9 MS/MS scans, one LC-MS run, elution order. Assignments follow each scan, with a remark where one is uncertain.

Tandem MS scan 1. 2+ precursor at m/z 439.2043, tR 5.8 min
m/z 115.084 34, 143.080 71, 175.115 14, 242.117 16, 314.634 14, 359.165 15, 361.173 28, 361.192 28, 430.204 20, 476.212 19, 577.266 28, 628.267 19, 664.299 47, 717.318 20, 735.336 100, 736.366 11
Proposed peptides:
1) AAASTDADR | secure
Error: +0.4 ppm; Order not fixed by the main ion series: A7-R9
Marked peaks:
m/z 115.084 34 "?", 143.080 71 "?", 175.115 14 "?", 242.117 16 "?", 314.634 14 "?", 359.165 15 "y7-H2O++", 361.173 28 "?", 361.192 28 "y3+", 430.204 20 "parent-H2O++", 476.212 19 "y4+", 577.266 28 "y5+", 628.267 19 "?", 664.299 47 "y6+", 717.318 20 "y7-H2O+", 735.336 100 "y7+", 736.366 11 "?"

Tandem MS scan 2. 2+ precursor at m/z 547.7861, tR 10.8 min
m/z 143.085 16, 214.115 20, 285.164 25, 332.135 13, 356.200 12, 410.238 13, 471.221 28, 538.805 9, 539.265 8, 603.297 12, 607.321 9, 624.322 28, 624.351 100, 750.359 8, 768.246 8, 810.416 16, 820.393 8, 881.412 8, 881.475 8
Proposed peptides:
1) AAAAADPGPPTR | favoured
Marked peaks:
m/z 143.085 16 "b2+", 214.115 20 "b3+", 285.164 25 "?", 332.135 13 "?", 356.200 12 "b5+", 410.238 13 "?", 471.221 28 "b6+", 538.805 9 "?", 539.265 8 "parent-NH3++", 603.297 12 "?", 607.321 9 "y6-NH3+", 624.322 28 "?", 624.351 100 "y6+", 750.359 8 "?", 768.246 8 "?", 810.416 16 "y8+", 820.393 8 "?", 881.412 8 "?", 881.475 8 "?"

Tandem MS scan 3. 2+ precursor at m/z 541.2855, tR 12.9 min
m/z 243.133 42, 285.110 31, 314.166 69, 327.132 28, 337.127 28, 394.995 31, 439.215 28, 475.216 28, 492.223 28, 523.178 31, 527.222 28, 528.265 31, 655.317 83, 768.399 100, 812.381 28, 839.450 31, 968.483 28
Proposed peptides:
1) IEALGAGEHGK | probable
Error: +0.1 ppm; Order not fixed by the main ion series: G5-K11
Marked peaks:
m/z 243.133 42 "b2+", 285.110 31 "?", 314.166 69 "b3+", 327.132 28 "?", 337.127 28 "?", 394.995 31 "?", 439.215 28 "?", 475.216 28 "?", 492.223 28 "?", 523.178 31 "?", 527.222 28 "?", 528.265 31 "?", 655.317 83 "y7+", 768.399 100 "y8+", 812.381 28 "?", 839.450 31 "y9+", 968.483 28 "y10+"

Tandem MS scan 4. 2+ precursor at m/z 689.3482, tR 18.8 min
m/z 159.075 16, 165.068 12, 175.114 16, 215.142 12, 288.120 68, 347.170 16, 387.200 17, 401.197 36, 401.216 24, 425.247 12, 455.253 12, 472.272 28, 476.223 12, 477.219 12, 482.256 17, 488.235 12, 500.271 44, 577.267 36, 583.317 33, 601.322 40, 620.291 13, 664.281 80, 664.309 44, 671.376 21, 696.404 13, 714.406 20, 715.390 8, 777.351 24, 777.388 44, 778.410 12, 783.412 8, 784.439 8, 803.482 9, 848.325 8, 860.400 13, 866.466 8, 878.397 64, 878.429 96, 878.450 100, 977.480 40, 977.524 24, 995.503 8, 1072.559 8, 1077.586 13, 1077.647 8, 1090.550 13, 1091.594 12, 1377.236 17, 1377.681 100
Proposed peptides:
1) SAELVTISTEGDR | secure
Error: +2.5 ppm; Order not fixed by the main ion series: S1-A2, T9-E10, G11-R13
Marked peaks:
m/z 159.075 16 "b2+", 165.068 12 "?", 175.114 16 "?", 215.142 12 "internal TI", 288.120 68 "b3+", 347.170 16 "y3+", 387.200 17 "?", 401.197 36 "b4+", 401.216 24 "?", 425.247 12 "?", 455.253 12 "?", 472.272 28 "?", 476.223 12 "?", 477.219 12 "?", 482.256 17 "b5-H2O+", 488.235 12 "?", 500.271 44 "b5+", 577.267 36 "y5+", 583.317 33 "b6-H2O+", 601.322 40 "b6+", 620.291 13 "?", 664.281 80 "y6+", 664.309 44 "?", 671.376 21 "?", 696.404 13 "b7-H2O+", 714.406 20 "b7+", 715.390 8 "?", 777.351 24 "?", 777.388 44 "y7+", 778.410 12 "?", 783.412 8 "b8-H2O+", 784.439 8 "?", 803.482 9 "?", 848.325 8 "?", 860.400 13 "y8-H2O+", 866.466 8 "?", 878.397 64 "?", 878.429 96 "y8+", 878.450 100 "?", 977.480 40 "y9+", 977.524 24 "?", 995.503 8 "?", 1072.559 8 "y10-H2O+", 1077.586 13 "?", 1077.647 8 "?", 1090.550 13 "?", 1091.594 12 "?", 1377.236 17 "?", 1377.681 100 "?"

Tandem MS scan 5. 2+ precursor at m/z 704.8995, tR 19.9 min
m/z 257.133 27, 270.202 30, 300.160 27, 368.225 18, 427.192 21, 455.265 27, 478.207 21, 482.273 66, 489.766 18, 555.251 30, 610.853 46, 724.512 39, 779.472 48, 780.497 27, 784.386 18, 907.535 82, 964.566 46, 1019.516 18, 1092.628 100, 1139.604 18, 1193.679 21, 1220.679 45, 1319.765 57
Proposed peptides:
1) LRPDILAQGQQVA | secure
Error: +0.7 ppm; Order not fixed by the main ion series: L1-R2, P3-D4, I5-A7
Marked peaks:
m/z 257.133 27 "?", 270.202 30 "?", 300.160 27 "y3-NH3+", 368.225 18 "?", 427.192 21 "?", 455.265 27 "?", 478.207 21 "?", 482.273 66 "b4+", 489.766 18 "?", 555.251 30 "?", 610.853 46 "b11++", 724.512 39 "?", 779.472 48 "b7+", 780.497 27 "?", 784.386 18 "?", 907.535 82 "b8+", 964.566 46 "b9+", 1019.516 18 "?", 1092.628 100 "b10+", 1139.604 18 "y11+", 1193.679 21 "?", 1220.679 45 "b11+", 1319.765 57 "b12+"

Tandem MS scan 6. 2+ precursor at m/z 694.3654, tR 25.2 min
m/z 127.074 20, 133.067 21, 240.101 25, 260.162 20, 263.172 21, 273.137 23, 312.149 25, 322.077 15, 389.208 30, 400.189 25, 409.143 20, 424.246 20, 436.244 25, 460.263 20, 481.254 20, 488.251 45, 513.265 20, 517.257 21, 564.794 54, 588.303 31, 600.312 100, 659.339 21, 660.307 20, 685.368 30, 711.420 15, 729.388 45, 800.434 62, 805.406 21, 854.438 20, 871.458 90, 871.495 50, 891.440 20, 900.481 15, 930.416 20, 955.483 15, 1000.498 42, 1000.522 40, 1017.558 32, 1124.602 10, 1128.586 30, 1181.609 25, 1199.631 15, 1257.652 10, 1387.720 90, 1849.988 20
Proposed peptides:
1) IGVAM[Oxidation]LQAAEQAGL | secure
Error: -1.0 ppm; Order not fixed by the main ion series: I1-M5, L6-Q7, G13-L14
Marked peaks:
m/z 127.074 20 "?", 133.067 21 "?", 240.101 25 "?", 260.162 20 "y3+", 263.172 21 "?", 273.137 23 "?", 312.149 25 "?", 322.077 15 "?", 389.208 30 "?", 400.189 25 "?", 409.143 20 "?", 424.246 20 "?", 436.244 25 "?", 460.263 20 "a5+", 481.254 20 "?", 488.251 45 "b5+", 513.265 20 "?", 517.257 21 "y5+", 564.794 54 "?", 588.303 31 "y6+", 600.312 100 "?", 659.339 21 "y7+", 660.307 20 "?", 685.368 30 "parent-H2O++", 711.420 15 "?", 729.388 45 "b7+", 800.434 62 "b8+", 805.406 21 "?", 854.438 20 "b9-NH3+", 871.458 90 "b9+", 871.495 50 "?", 891.440 20 "?", 900.481 15 "y9+", 930.416 20 "?", 955.483 15 "?", 1000.498 42 "?", 1000.522 40 "b10+", 1017.558 32 "?", 1124.602 10 "?", 1128.586 30 "b11+", 1181.609 25 "b12-H2O+", 1199.631 15 "b12+", 1257.652 10 "?", 1387.720 90 "?", 1849.988 20 "?"

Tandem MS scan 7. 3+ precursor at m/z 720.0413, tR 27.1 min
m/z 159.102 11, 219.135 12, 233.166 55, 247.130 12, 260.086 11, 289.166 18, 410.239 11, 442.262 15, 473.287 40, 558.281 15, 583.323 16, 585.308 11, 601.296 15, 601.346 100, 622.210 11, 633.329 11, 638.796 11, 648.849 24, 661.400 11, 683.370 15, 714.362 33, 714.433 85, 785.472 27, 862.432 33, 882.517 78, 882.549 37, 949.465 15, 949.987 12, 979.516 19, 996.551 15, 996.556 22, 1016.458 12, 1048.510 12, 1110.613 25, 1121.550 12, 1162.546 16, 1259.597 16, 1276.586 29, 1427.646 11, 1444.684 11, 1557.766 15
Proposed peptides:
1) IFN[Deamidated]GSITQWNNPAIQALNR | probable
Error: +2.5 ppm; Order not fixed by the main ion series: I1-F2, N3-I6, T7-Q8, A16-L17, N18-R19
Marked peaks:
m/z 159.102 11 "?", 219.135 12 "?", 233.166 55 "a2+", 247.130 12 "?", 260.086 11 "internal N[Deamidated]GS", 289.166 18 "y2+", 410.239 11 "internal PAIQ", 442.262 15 "?", 473.287 40 "y4+", 558.281 15 "?", 583.323 16 "?", 585.308 11 "?", 601.296 15 "?", 601.346 100 "y5+", 622.210 11 "?", 633.329 11 "b6+", 638.796 11 "?", 648.849 24 "y11++", 661.400 11 "?", 683.370 15 "?", 714.362 33 "parent-NH3+++", 714.433 85 "y6+", 785.472 27 "y7+", 862.432 33 "b8+", 882.517 78 "y8+", 882.549 37 "?", 949.465 15 "y17++", 949.987 12 "?", 979.516 19 "y9-NH3+", 996.551 15 "?", 996.556 22 "y9+", 1016.458 12 "?", 1048.510 12 "b9+", 1110.613 25 "y10+", 1121.550 12 "?", 1162.546 16 "b10+", 1259.597 16 "?", 1276.586 29 "b11+", 1427.646 11 "b13-NH3+", 1444.684 11 "b13+", 1557.766 15 "b14+"

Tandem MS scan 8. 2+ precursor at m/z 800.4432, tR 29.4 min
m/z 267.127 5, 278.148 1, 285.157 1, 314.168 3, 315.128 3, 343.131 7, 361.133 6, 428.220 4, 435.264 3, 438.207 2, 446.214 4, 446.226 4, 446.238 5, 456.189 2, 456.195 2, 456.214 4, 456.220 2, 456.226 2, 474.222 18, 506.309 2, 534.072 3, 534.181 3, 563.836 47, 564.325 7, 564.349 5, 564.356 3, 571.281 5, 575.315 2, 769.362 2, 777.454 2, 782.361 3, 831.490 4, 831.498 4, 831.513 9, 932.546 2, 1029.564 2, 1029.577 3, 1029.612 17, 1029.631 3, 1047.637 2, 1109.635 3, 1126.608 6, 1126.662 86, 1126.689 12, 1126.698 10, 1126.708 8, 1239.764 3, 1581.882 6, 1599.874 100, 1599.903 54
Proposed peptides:
1) SGTDLPPTPISVIFR | probable
Error: +3.1 ppm; Order not fixed by the main ion series: S1-D4, P9-V12, I13-R15
Marked peaks:
m/z 267.127 5 "?", 278.148 1 "?", 285.157 1 "?", 314.168 3 "?", 315.128 3 "?", 343.131 7 "b4-H2O+", 361.133 6 "b4+", 428.220 4 "?", 435.264 3 "y3+", 438.207 2 "?", 446.214 4 "?", 446.226 4 "a5+", 446.238 5 "?", 456.189 2 "?", 456.195 2 "?", 456.214 4 "b5-H2O+", 456.220 2 "?", 456.226 2 "?", 474.222 18 "b5+", 506.309 2 "y9-H2O++", 534.072 3 "?", 534.181 3 "?", 563.836 47 "y10++", 564.325 7 "?", 564.349 5 "?", 564.356 3 "?", 571.281 5 "b6+", 575.315 2 "?", 769.362 2 "b8+", 777.454 2 "?", 782.361 3 "?", 831.490 4 "?", 831.498 4 "?", 831.513 9 "y7+", 932.546 2 "y8+", 1029.564 2 "?", 1029.577 3 "?", 1029.612 17 "y9+", 1029.631 3 "?", 1047.637 2 "?", 1109.635 3 "y10-NH3+", 1126.608 6 "?", 1126.662 86 "y10+", 1126.689 12 "?", 1126.698 10 "?", 1126.708 8 "?", 1239.764 3 "y11+", 1581.882 6 "?", 1599.874 100 "parent+", 1599.903 54 "?"

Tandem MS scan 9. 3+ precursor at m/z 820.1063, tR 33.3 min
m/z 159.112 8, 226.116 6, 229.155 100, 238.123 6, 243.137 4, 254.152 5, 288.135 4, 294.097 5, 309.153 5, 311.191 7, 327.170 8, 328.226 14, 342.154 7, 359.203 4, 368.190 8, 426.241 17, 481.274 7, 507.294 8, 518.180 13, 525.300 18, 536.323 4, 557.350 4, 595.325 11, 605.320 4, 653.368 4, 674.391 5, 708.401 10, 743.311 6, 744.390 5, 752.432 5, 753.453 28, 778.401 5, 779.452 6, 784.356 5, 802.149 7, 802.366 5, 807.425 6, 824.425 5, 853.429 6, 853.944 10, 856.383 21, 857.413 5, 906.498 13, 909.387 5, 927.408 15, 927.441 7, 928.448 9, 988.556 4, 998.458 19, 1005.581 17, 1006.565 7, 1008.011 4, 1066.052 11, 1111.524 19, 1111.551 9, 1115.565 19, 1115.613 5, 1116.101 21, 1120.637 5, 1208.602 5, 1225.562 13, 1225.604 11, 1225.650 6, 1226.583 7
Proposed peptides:
1) TWDDPQIAALNPGVNLPGTAVVPL | probable
Error: +2.7 ppm; Order not fixed by the main ion series: T1-W2, P5-Q6, P12-L16, P17-V21, P23-L24
Marked peaks:
m/z 159.112 8 "?", 226.116 6 "?", 229.155 100 "y2+", 238.123 6 "?", 243.137 4 "?", 254.152 5 "internal PGV", 288.135 4 "b2+", 294.097 5 "?", 309.153 5 "?", 311.191 7 "?", 327.170 8 "internal PGTA", 328.226 14 "y3+", 342.154 7 "?", 359.203 4 "?", 368.190 8 "?", 426.241 17 "?", 481.274 7 "?", 507.294 8 "?", 518.180 13 "b4+", 525.300 18 "internal PGTAVV", 536.323 4 "?", 557.350 4 "?", 595.325 11 "?", 605.320 4 "?", 653.368 4 "?", 674.391 5 "?", 708.401 10 "?", 743.311 6 "b6+", 744.390 5 "?", 752.432 5 "?", 753.453 28 "y8+", 778.401 5 "?", 779.452 6 "?", 784.356 5 "?", 802.149 7 "?", 802.366 5 "?", 807.425 6 "?", 824.425 5 "?", 853.429 6 "?", 853.944 10 "?", 856.383 21 "b7+", 857.413 5 "?", 906.498 13 "?", 909.387 5 "?", 927.408 15 "b8+", 927.441 7 "?", 928.448 9 "?", 988.556 4 "?", 998.458 19 "b9+", 1005.581 17 "?", 1006.565 7 "?", 1008.011 4 "?", 1066.052 11 "?", 1111.524 19 "?", 1111.551 9 "b10+", 1115.565 19 "?", 1115.613 5 "?", 1116.101 21 "?", 1120.637 5 "?", 1208.602 5 "?", 1225.562 13 "?", 1225.604 11 "b11+", 1225.650 6 "?", 1226.583 7 "?"

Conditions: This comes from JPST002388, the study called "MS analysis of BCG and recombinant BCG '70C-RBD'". Recorded for this sample: organism: Mycobacterium bovis BCG; medium: Sauton medium; extract: SDS-PAGE gel band, in-gel trypsin digest. The digestion used trypsin. Instrument used: TripleTOF 5600.